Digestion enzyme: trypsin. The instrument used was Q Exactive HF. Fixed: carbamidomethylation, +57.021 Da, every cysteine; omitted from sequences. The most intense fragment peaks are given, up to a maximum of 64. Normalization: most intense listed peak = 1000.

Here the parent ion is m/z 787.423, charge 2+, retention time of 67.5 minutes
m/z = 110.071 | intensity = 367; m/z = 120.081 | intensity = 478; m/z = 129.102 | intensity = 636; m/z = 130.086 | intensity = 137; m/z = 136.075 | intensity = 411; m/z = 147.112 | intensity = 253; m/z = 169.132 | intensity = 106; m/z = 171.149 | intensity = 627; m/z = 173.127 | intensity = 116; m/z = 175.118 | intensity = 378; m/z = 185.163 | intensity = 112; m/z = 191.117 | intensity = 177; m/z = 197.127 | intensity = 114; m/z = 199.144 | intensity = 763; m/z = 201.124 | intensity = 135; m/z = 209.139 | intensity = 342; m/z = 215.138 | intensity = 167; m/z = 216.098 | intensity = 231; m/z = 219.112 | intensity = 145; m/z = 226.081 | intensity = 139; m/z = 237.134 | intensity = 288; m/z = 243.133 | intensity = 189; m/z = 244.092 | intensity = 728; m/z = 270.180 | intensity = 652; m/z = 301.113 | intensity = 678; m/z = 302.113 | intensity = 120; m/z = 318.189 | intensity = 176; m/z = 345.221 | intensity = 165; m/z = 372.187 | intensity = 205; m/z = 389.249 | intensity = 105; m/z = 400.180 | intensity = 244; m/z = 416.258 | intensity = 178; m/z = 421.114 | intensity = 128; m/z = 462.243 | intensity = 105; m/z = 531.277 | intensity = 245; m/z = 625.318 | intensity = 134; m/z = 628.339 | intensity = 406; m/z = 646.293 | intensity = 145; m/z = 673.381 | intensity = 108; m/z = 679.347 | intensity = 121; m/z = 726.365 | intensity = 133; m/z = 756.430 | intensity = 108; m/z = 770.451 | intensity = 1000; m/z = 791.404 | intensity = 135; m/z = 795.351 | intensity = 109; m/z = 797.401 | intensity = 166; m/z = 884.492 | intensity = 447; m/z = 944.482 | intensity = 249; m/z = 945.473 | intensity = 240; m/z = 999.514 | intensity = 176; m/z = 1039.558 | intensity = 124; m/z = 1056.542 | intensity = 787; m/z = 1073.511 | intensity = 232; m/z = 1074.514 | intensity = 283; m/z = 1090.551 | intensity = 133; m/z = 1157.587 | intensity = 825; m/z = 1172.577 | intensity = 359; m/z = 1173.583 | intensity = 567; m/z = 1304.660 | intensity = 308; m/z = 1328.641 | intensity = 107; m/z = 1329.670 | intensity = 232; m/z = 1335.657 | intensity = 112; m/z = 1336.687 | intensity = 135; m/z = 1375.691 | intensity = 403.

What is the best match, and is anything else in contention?
VVAFTGDNPGSLAGLR - almost certain

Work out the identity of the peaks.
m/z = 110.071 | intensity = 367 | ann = ?; m/z = 120.081 | intensity = 478 | ann = immonium F; m/z = 129.102 | intensity = 636 | ann = ?; m/z = 130.086 | intensity = 137 | ann = ?; m/z = 136.075 | intensity = 411 | ann = ?; m/z = 147.112 | intensity = 253 | ann = ?; m/z = 169.132 | intensity = 106 | ann = ?; m/z = 171.149 | intensity = 627 | ann = a2; m/z = 173.127 | intensity = 116 | ann = ?; m/z = 175.118 | intensity = 378 | ann = y1; m/z = 185.163 | intensity = 112 | ann = ?; m/z = 191.117 | intensity = 177 | ann = ?; m/z = 197.127 | intensity = 114 | ann = ?; m/z = 199.144 | intensity = 763 | ann = b2; m/z = 201.124 | intensity = 135 | ann = ?; m/z = 209.139 | intensity = 342 | ann = ?; m/z = 215.138 | intensity = 167 | ann = ?; m/z = 216.098 | intensity = 231 | ann = ?; m/z = 219.112 | intensity = 145 | ann = ?; m/z = 226.081 | intensity = 139 | ann = ?; m/z = 237.134 | intensity = 288 | ann = ?; m/z = 243.133 | intensity = 189 | ann = ?; m/z = 244.092 | intensity = 728 | ann = ?; m/z = 270.180 | intensity = 652 | ann = b3; m/z = 301.113 | intensity = 678 | ann = ?; m/z = 302.113 | intensity = 120 | ann = ?; m/z = 318.189 | intensity = 176 | ann = ?; m/z = 345.221 | intensity = 165 | ann = y3; m/z = 372.187 | intensity = 205 | ann = ?; m/z = 389.249 | intensity = 105 | ann = ?; m/z = 400.180 | intensity = 244 | ann = ?; m/z = 416.258 | intensity = 178 | ann = y4; m/z = 421.114 | intensity = 128 | ann = ?; m/z = 462.243 | intensity = 105 | ann = ?; m/z = 531.277 | intensity = 245 | ann = ?; m/z = 625.318 | intensity = 134 | ann = ?; m/z = 628.339 | intensity = 406 | ann = ?; m/z = 646.293 | intensity = 145 | ann = ?; m/z = 673.381 | intensity = 108 | ann = ?; m/z = 679.347 | intensity = 121 | ann = y14-H2O++; m/z = 726.365 | intensity = 133 | ann = ?; m/z = 756.430 | intensity = 108 | ann = ?; m/z = 770.451 | intensity = 1000 | ann = y8; m/z = 791.404 | intensity = 135 | ann = ?; m/z = 795.351 | intensity = 109 | ann = ?; m/z = 797.401 | intensity = 166 | ann = ?; m/z = 884.492 | intensity = 447 | ann = y9; m/z = 944.482 | intensity = 249 | ann = ?; m/z = 945.473 | intensity = 240 | ann = ?; m/z = 999.514 | intensity = 176 | ann = y10; m/z = 1039.558 | intensity = 124 | ann = ?; m/z = 1056.542 | intensity = 787 | ann = y11; m/z = 1073.511 | intensity = 232 | ann = ?; m/z = 1074.514 | intensity = 283 | ann = ?; m/z = 1090.551 | intensity = 133 | ann = ?; m/z = 1157.587 | intensity = 825 | ann = y12; m/z = 1172.577 | intensity = 359 | ann = ?; m/z = 1173.583 | intensity = 567 | ann = ?; m/z = 1304.660 | intensity = 308 | ann = y13; m/z = 1328.641 | intensity = 107 | ann = ?; m/z = 1329.670 | intensity = 232 | ann = ?; m/z = 1335.657 | intensity = 112 | ann = ?; m/z = 1336.687 | intensity = 135 | ann = ?; m/z = 1375.691 | intensity = 403 | ann = y14.
Probable co-eluting peptide: NEGVVEFATYSDLK (2+, m/z 786.38): y1 147.112, b2 244.092, b3 301.113, b4 400.180, y5 625.318, y6 726.365, y7 797.401, y9 1073.511, y10 1172.577